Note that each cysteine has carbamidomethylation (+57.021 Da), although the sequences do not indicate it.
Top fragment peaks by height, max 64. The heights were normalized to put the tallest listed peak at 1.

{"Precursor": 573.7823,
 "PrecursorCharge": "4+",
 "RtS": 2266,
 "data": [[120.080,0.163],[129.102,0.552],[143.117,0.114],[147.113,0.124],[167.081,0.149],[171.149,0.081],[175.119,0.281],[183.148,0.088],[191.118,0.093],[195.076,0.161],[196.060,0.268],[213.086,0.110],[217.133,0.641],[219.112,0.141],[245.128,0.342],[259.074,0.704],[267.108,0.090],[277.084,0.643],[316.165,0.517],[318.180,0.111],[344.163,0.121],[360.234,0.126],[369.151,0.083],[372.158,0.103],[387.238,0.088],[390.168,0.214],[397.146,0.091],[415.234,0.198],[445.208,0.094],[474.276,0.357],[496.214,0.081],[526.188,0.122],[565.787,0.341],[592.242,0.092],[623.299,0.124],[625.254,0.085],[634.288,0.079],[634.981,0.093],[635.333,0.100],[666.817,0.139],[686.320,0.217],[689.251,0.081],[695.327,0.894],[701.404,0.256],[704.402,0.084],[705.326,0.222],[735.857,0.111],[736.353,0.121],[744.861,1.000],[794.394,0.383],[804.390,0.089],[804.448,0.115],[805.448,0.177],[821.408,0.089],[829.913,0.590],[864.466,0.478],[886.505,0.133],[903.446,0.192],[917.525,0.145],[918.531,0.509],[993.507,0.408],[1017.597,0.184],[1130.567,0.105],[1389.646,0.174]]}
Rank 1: EM(+15.99)IPFAVVGSDHEYQVNGKR
Reliability: 99%
Alternative assignments: none close
Mods: oxidation on M2
Chemical formula: C100H154N28O32S
Precursor mass error: -0.2 ppm
Matched intensity: 74%
Cleavages seen: 16 of 19
Organism: Homo sapiens
Peak identities: y1 = 175.119, y3 = 360.234, y4 = 474.276, y6 = 701.404, y7 = 864.466, y8 = 993.507, y9 = 1130.567, y9^2+ = 565.787, y10^2+ = 623.299, y11^2+ = 666.817, y12 = 1389.646, y12^2+ = 695.327, y13^2+ = 744.861, y14^2+ = 794.394, y15^2+ = 829.913, y16^2+ = 903.446, y17^3+ = 634.981, b2 = 277.084, b3 = 390.168, b5 = 634.288, b6 = 705.326, b7 = 804.390, y12-18^2+ = 686.320, y13-18^2+ = 735.857, y13-17^2+ = 736.353, y15-17^2+ = 821.408, b2-64 = 213.086, b2-18 = 259.074, b3-18 = 372.158, FA-28 internal = 191.118, PF-28 internal = 217.133, FA internal = 219.112, PF internal = 245.128, HE internal = 267.108, PFA internal = 316.165, FAV internal = 318.180, GSDH internal = 397.146, PFAV internal = 415.234, imm(F) = 120.080

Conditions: The sample comes from Homo sapiens. The sample: clinical group: histologically normal; time: fetal; material: testis; extract: basic reversed-phase peptide fractionation; method: basic reversed-phase fractionation, LTQ Orbitrap Elite; fraction: 11. Digestion enzyme: trypsin. Precursor fragmentation: HCD.